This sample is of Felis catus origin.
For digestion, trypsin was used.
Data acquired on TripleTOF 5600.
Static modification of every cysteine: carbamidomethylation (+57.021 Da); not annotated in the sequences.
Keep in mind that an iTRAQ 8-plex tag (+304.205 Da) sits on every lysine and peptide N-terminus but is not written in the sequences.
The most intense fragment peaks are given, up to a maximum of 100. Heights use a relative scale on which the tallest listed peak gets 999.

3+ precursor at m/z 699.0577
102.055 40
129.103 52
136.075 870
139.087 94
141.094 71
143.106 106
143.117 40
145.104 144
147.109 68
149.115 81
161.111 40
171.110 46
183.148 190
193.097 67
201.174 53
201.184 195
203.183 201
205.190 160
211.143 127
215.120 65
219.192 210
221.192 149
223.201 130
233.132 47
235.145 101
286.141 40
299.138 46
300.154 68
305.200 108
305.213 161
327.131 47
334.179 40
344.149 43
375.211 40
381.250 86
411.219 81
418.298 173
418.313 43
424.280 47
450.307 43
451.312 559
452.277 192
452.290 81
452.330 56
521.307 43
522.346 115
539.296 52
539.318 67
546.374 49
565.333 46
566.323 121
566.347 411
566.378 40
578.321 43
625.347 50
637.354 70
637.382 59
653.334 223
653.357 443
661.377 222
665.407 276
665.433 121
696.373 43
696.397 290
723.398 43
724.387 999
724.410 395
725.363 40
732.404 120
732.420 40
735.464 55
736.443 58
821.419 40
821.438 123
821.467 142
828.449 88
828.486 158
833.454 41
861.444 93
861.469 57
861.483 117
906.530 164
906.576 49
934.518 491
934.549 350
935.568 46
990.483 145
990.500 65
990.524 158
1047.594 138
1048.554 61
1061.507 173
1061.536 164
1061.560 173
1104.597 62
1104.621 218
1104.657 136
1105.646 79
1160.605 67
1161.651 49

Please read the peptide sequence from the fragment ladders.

With m/z 699.0577 and charge 3+, the precursor has a neutral mass of 2094.151 Da.

Series: y; read from: C-terminus; start: water plus a proton (19.018):
y1 451.312: +432.294 = K(+304.21)
y2 566.347: +115.035 = D
y3 665.407: +99.060 = V
y4 828.486: +163.079 = Y
y6 1048.554: +220.068 = maybe G + Y; order not shown
y7 1161.651: +113.097 = L/I
Last y ion to MH+: 933.51 = a gap, left open

From the N-terminus, the b series, with one proton (1.007) as its origin:
b1 452.277: +451.270 = F with the terminal +304.21
b2 539.318: +87.041 = S
b 653.357: +114.039 = tentatively N, or G + G
b 724.387: +71.030 = A
b 821.438: +97.051 = P
b 934.518: +113.080 = L/I
b 1047.594: +113.076 = L/I
b 1104.621: +57.027 = G

Given the precursor mass, the b ion at 1104.621 and the y ion at 828.486 break bonds that are 163.06 apart: Y

Putting the steps together: FS<gap 114.039>APLLGYYVDK. This is not a full sequence. L stands for leucine or isoleucine, which have the same mass.

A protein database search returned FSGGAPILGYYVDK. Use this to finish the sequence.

Gap 114.039 -> GG (114.043)
The peptide's calculated mass is 2094.161 Da.

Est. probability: 99%
Fragment assignments:
136.075	Imm-Y
305.213	intact tag
424.280	a1
451.312	y1
452.277	b1
521.307	b2-H2O
539.318	b2
566.347	y2
578.321	b3-H2O
653.357	b4
665.407	y3
724.387	b5
821.438	b6
828.486	y4
906.530	a7
934.518	b7
1047.594	b8
1048.554	y6
1104.621	b9
1161.651	y7